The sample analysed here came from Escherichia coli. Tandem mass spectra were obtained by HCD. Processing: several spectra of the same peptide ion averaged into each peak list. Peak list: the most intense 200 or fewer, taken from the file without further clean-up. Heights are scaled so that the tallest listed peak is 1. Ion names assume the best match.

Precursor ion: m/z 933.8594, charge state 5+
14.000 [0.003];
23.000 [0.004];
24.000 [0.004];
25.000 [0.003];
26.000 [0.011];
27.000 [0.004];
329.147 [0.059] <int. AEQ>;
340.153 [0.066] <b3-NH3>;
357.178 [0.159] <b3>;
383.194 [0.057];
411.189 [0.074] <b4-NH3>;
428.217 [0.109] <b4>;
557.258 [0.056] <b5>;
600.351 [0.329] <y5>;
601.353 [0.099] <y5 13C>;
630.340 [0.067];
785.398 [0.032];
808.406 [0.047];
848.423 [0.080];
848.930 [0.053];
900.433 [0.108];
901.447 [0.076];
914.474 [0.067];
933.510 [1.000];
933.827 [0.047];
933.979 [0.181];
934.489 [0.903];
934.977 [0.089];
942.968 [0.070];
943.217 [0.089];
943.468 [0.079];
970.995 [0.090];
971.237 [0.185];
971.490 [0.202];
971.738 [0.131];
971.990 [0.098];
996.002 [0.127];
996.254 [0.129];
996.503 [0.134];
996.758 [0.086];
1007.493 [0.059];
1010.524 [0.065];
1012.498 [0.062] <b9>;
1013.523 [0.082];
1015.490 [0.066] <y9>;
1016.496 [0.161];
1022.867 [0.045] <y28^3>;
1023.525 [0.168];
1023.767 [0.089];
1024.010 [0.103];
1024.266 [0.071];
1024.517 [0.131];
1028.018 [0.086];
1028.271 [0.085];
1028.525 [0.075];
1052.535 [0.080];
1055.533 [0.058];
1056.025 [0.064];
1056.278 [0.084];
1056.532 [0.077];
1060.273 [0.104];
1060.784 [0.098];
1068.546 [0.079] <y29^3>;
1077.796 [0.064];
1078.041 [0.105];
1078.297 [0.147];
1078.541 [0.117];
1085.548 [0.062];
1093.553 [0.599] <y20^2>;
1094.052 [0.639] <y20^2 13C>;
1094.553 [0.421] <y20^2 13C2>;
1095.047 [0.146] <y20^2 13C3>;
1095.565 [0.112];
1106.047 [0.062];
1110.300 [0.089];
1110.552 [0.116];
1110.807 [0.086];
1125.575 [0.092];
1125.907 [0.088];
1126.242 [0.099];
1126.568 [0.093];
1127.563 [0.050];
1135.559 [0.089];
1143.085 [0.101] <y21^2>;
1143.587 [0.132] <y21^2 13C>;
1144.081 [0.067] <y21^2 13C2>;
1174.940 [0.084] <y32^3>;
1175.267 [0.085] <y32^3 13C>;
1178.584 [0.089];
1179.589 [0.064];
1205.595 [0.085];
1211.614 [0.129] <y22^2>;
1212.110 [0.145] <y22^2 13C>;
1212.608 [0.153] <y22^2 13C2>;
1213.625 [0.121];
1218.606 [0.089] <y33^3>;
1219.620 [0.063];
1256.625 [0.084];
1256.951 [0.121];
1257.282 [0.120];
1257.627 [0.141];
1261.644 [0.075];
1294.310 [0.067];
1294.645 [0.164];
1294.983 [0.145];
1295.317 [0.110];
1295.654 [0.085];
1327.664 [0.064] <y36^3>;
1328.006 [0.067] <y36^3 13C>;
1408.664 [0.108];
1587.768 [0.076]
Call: LNEAEQVLDMFGDHFGLN(+0.98)IVHVPAEDRFLSALAGENDPEAKR (prob. 90%)
Theoretical neutral mass: 4664.2606 Da | Share of listed intensity explained: 31% | Bond coverage: 13 of 41 | From protein: GMP synthase [glutamine-hydrolyzing] (guaA, P04079) | Protein positions: 267-308 | Taxon: Escherichia coli | Stretches of unproven order: L1-E3, V7-D9, F11-D13, F15-V20, P23-A33, G34-D37, P38-R42